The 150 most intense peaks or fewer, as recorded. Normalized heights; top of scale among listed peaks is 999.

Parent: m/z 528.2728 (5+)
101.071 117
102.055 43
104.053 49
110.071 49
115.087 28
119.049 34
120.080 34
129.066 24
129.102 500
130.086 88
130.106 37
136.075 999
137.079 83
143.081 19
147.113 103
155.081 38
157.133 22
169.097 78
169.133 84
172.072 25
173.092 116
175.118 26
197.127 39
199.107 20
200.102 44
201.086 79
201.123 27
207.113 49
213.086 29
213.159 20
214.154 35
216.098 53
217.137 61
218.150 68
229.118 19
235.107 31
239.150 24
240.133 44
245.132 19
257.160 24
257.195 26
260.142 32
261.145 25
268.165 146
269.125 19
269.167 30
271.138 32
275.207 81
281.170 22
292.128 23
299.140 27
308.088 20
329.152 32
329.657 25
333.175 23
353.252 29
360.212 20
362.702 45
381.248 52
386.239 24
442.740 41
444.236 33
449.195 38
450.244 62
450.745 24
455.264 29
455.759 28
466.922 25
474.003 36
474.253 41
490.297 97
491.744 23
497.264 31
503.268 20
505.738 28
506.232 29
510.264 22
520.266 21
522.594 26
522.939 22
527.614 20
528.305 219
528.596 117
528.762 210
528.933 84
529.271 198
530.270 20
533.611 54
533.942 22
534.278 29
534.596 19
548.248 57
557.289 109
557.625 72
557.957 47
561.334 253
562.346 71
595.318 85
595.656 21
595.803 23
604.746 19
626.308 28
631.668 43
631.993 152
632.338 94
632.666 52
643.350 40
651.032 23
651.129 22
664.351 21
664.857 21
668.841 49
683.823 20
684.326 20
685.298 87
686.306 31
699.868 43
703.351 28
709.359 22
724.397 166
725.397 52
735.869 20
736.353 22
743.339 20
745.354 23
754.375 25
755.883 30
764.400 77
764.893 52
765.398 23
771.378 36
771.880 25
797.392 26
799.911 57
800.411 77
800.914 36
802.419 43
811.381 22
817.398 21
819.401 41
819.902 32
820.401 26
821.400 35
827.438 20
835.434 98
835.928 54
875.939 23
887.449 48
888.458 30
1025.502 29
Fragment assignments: 136.075 is imm. Y, 129.102 is y1-H2O+, 561.334 is y5+, 724.397 is y6+, 101.071 is imm. Q, 147.113 is y1+, 490.297 is y4+, 130.086 is y1-NH3+, 137.079 is imm. Y M+1, 275.207 is y2+, 217.137 is a2+, 725.397 is y6+ M+1, 104.053 is imm. M, 362.702 is y6++, 130.106 is y1-H2O+ M+1, 444.236 is y7++, 271.138 is internal AQA, 257.195 is y2-H2O+, 386.239 is y3-NH3+, 875.939 is b16++, 281.170 is y5++, 245.132 is b2+
Possible sequences:
1. IMKAQAYQTGKDISTNYYASQKK, probability 0.90
Mods: none | Formula: C116H185N31O37S | Monoisotopic mass: 2636.3268 Da | Error: +0.3 ppm | Explained intensity: 34% | Bonds covered: 7 of 22 | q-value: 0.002 | Species: Homo sapiens | Observed mass: 2636.328 Da

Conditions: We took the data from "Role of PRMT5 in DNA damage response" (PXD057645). Sample source (organism): Homo sapiens. Conditions of this sample: treatment: untreated. enzyme=trypsin. Acquisition: HCD on Orbitrap Exploris 240.